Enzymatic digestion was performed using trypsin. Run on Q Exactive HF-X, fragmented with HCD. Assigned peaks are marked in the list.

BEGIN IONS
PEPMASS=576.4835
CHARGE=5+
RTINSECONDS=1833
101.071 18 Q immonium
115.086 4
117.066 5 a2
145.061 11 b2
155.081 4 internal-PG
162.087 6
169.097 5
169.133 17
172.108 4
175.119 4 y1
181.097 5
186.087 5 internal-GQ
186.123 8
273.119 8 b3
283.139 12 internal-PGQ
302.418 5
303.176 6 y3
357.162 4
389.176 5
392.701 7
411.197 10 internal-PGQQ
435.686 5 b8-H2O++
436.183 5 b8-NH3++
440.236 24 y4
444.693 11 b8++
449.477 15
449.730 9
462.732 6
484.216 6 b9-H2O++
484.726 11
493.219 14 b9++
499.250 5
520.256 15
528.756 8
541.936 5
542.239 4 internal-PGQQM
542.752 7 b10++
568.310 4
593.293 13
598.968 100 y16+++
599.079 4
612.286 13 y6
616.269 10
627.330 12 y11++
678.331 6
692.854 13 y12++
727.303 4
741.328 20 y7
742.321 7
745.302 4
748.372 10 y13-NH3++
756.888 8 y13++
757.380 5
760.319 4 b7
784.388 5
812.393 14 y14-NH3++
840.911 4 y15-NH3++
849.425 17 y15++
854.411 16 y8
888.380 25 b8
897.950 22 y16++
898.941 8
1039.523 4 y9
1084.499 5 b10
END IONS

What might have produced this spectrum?
#1 SGQSEDRQPVPGQQMTLK[Carbamidomethyl]IEGDHGAR (fairly confident, 90%)